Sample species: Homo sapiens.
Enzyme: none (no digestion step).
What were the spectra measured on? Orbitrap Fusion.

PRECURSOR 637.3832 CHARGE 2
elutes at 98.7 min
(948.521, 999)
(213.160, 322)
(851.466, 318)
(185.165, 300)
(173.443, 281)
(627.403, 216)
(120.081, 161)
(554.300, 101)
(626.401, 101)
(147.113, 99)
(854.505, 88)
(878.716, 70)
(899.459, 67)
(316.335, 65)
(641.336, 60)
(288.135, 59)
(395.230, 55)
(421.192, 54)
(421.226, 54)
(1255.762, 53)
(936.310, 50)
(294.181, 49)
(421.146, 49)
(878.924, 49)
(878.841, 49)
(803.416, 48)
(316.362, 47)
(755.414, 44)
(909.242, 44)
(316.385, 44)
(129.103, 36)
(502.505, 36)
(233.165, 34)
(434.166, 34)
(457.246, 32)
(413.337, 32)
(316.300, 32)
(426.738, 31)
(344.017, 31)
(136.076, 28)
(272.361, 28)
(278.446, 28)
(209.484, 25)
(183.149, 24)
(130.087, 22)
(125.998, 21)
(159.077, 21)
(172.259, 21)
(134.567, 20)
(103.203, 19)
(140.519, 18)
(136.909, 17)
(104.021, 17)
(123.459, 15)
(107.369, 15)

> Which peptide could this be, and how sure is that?
VILPPLSPYFK [secure]

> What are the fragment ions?
ion	m/z
y8	948.52
b2	213.16
y7	851.47
a2	185.17
imm(F)	120.08
y4	554.30
y1	147.11
y5	641.34
int. PPLS	395.23
y2	294.18
y1-H2O	129.10
y3	457.25
imm(Y)	136.08
y1-NH3	130.09